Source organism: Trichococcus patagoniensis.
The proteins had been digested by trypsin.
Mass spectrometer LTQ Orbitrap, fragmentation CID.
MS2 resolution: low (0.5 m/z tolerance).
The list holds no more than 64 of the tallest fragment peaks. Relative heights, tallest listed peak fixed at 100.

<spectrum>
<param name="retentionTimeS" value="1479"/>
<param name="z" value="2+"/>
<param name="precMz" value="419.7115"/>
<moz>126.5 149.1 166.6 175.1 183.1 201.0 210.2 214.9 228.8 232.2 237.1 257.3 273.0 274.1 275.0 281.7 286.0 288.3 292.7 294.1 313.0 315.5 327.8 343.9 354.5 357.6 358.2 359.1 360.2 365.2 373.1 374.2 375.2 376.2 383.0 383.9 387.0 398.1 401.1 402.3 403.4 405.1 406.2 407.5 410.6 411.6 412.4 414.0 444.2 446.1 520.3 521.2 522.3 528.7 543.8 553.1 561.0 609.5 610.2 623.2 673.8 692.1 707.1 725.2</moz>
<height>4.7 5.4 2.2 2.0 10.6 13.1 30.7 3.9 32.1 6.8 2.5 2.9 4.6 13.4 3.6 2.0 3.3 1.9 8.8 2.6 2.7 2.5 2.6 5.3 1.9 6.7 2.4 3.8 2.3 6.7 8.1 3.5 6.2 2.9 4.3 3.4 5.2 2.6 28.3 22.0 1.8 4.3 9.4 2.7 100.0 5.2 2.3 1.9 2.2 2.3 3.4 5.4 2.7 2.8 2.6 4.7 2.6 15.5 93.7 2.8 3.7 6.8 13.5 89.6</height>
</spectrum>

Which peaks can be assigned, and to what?
y4 406.2
y5 553.1
y6 610.2
y7 725.2
b2 228.8
b3 286.0
b7 692.1
y7-H2O 707.1
a2 201.0
prec-H2O++ 410.6

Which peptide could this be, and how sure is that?
1. IDGFGAMK (prob. 99%)

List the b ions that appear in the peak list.
b2, b3 and b7.

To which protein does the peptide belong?
Protein YjdM (C8U37_10578, A0A2T5IN39), residues 97 to 104.